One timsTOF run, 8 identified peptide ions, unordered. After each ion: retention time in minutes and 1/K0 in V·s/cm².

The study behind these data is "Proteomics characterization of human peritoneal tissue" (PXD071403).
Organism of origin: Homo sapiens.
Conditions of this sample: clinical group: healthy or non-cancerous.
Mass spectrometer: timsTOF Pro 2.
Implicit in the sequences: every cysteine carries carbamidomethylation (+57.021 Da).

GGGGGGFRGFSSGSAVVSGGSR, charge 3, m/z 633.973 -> 1/K0 0.933, RT 32.3 min
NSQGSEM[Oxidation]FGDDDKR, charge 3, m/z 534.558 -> 1/K0 0.803, RT 9.5 min
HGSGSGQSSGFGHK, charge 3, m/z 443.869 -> 1/K0 0.773, RT 2.2 min
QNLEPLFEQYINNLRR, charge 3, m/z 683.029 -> 1/K0 0.958, RT 76.0 min
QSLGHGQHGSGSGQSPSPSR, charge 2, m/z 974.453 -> 1/K0 1.097, RT 5.2 min
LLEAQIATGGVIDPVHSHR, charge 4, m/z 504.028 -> 1/K0 0.804, RT 44.1 min
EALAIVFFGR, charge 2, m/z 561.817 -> 1/K0 0.884, RT 74.5 min
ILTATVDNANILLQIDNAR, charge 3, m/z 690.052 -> 1/K0 0.967, RT 72.3 min